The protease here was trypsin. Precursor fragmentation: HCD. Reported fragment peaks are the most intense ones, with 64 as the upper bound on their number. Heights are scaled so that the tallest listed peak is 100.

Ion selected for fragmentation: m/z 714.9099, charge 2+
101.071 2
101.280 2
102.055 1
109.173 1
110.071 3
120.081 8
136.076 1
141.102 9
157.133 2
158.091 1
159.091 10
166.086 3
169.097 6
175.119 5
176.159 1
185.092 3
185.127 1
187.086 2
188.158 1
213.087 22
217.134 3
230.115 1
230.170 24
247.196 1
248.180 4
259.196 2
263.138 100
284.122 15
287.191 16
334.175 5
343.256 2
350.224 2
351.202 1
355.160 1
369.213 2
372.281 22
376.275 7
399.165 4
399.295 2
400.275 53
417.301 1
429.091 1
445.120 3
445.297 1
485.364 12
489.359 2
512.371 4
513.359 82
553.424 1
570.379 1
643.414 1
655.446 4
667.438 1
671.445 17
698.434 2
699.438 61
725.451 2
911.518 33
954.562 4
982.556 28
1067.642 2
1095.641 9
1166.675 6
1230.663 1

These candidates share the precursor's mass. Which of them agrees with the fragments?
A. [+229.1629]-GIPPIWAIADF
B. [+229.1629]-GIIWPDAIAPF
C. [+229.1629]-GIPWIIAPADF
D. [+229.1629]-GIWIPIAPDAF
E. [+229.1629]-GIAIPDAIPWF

Option B, [+229.1629]-GIIWPDAIAPF.

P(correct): 99%
Annotated peaks:
m/z 120.08: imm. F
m/z 141.10: AP-CO internal
m/z 157.13: AI-CO internal
m/z 159.09: imm. W
m/z 166.09: y1
m/z 169.10: AP internal
m/z 185.09: PD-CO internal
m/z 185.13: AI internal
m/z 213.09: PD internal
m/z 230.17: cleaved tag
m/z 259.20: a1
m/z 263.14: y2
m/z 284.12: PDA internal
m/z 287.19: b1
m/z 334.18: y3
m/z 372.28: a2
m/z 399.17: WPD internal
m/z 400.28: b2
m/z 485.36: a3
m/z 513.36: b3
m/z 671.45: a4
m/z 699.44: b4
m/z 911.52: b6
m/z 954.56: a7
m/z 982.56: b7
m/z 1067.64: a8
m/z 1095.64: b8
m/z 1166.68: b9